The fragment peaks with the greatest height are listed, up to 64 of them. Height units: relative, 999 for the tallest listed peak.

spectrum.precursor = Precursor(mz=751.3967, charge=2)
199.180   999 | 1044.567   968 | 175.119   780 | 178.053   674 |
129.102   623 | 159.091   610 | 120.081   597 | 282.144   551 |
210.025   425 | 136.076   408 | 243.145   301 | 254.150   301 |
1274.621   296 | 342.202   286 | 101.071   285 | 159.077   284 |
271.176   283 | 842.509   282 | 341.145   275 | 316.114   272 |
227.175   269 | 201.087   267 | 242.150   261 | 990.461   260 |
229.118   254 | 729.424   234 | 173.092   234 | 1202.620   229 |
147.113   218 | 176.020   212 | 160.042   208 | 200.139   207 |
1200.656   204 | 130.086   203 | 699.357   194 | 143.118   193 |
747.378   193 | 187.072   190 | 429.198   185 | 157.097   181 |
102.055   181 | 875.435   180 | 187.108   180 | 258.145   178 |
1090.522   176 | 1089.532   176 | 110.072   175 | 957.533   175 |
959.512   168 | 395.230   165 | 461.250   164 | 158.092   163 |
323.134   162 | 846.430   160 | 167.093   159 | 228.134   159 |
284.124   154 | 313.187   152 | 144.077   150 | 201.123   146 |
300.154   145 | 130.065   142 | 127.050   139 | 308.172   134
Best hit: EATGVSDLNEVVIR
Match confidence: 0.99
Modified residues: none | Mass error: +0.3 ppm | Intensity explained: 25% | Cleavages seen: 7 of 13 | Measured neutral mass: 1500.779 Da
Marked peaks:
1044.567,y9
175.119,y1
271.176,y2-NH3
842.509,y7
341.145,b4-H2O
201.087,b2
729.424,y6
173.092,a2
1200.656,y11
102.055,a1
258.145,internal-TGV
957.533,y8
158.092,y1-NH3
284.124,b3-H2O

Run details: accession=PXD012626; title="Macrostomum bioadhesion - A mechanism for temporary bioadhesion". Species: Macrostomum lignano. The sample: strain: DV1; material: adhesive footprints. Proteins were proteolysed with trypsin. Run on Q Exactive, fragmented with HCD.